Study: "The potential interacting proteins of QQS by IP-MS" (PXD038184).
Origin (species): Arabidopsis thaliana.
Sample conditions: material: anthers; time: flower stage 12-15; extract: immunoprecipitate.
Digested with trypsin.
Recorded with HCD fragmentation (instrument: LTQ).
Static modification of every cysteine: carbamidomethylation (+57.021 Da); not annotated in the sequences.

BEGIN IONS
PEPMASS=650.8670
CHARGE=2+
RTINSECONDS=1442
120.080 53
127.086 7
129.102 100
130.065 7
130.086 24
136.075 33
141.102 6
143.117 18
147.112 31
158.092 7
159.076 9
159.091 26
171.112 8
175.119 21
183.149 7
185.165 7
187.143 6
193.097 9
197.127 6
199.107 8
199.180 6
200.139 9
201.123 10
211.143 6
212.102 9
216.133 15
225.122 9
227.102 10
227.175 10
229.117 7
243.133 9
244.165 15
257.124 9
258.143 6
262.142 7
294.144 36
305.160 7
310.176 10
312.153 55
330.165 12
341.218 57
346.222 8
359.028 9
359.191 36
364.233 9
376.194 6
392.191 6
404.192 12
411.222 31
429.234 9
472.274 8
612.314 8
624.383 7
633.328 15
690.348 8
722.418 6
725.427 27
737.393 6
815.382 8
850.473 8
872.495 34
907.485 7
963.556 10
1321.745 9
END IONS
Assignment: [Formyl]-LTSVFGGAAKPPK
Reliability: 90%
Elemental formula: C60H97N15O17
Precursor mass error: +0.6 ppm
Bonds covered: 9 of 12
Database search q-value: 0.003
Source protein: Phosphoribulokinase, chloroplastic (At1g32060, P25697)
Organism: Arabidopsis thaliana
Neutral mass: 1299.719 Da
Residues the ladder does not order: L1-T2, A8-K10
Assignments: 120.080: imm F, 129.102: y1-H2O, 130.086: y1-NH3, 147.112: y1, 225.122: b2-H2O, 243.133: b2, 244.165: y2, 257.124: GGAA internal, 312.153: b3-H2O, 330.165: b3, 341.218: y3, 411.222: b4-H2O, 429.234: b4, 633.328: b6, 690.348: b7, 725.427: y8, 872.495: y9